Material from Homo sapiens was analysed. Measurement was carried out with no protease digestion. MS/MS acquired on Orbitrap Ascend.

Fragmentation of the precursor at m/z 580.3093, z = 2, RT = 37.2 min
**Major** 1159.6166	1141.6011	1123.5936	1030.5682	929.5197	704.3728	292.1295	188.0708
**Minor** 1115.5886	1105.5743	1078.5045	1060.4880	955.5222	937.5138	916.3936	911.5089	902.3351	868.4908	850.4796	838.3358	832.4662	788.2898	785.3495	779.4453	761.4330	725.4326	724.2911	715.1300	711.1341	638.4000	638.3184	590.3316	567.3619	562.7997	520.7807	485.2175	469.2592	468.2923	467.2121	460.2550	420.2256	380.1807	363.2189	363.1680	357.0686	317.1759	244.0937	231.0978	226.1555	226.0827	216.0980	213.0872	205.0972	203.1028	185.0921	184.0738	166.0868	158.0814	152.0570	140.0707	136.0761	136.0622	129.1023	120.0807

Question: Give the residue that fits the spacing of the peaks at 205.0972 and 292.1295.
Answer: The match is serine (S): gap 87.0323, residue mass 87.0320.

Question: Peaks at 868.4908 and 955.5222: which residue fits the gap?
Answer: The step is 87.0314; serine (S) has residue mass 87.0320 and matches it.

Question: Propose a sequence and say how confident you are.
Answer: ETPKNKVASW (confidence 99%)

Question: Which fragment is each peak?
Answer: 929.52 y8+, 1159.62 parent+, 292.13 y2+, 704.37 y6+, 1030.57 y9+, 832.47 y7+, 638.40 int. PKNKVA, 205.10 y1+, 779.45 b7-H2O+, 203.10 a2+, 911.51 y8-H2O+, 868.49 b8+, 213.09 b2-H2O+, 850.48 b8-H2O+, 955.52 b9+, 231.10 b2+, 469.26 b9-H2O++, 937.51 b9-H2O+, 567.36 int. PKNKV, 590.33 y5+, 363.17 y3+, 468.29 int. PKNK

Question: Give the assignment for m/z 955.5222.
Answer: m/z 955.5222: b9+, the first 9 residues (ETPKNKVAS), charge 1+.

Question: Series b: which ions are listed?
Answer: b2, b8 and b9.